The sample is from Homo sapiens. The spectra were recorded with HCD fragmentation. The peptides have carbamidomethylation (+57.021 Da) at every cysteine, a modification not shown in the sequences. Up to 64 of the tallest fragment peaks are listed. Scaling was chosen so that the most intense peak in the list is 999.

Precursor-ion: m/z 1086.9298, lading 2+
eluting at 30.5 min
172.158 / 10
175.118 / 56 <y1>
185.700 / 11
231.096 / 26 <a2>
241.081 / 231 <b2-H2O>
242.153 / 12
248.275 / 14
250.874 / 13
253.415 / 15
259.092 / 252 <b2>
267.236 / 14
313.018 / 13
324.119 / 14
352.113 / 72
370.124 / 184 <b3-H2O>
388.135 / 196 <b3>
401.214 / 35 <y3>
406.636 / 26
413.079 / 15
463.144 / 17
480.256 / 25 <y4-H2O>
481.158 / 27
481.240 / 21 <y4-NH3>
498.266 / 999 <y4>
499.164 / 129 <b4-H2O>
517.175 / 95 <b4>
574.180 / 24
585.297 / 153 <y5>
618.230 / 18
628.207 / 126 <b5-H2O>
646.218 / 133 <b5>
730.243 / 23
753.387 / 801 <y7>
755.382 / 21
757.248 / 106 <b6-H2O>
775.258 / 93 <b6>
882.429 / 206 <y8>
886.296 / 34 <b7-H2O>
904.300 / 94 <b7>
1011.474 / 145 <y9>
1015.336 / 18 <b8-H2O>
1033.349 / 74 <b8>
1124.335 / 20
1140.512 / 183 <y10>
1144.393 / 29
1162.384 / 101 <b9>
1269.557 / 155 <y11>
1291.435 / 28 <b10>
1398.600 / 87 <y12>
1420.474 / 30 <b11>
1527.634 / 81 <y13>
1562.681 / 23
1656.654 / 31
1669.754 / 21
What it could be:
1. EEEEEEEEEEEPASPPER	almost certain, 99%
Elemental formula: C87H129N21O44 | Intensity explained: 91% | Protein match: Ephexin-1 (NGEF, Q8N5V2) | Species: Homo sapiens | Precursor neutral mass: 2171.845 Da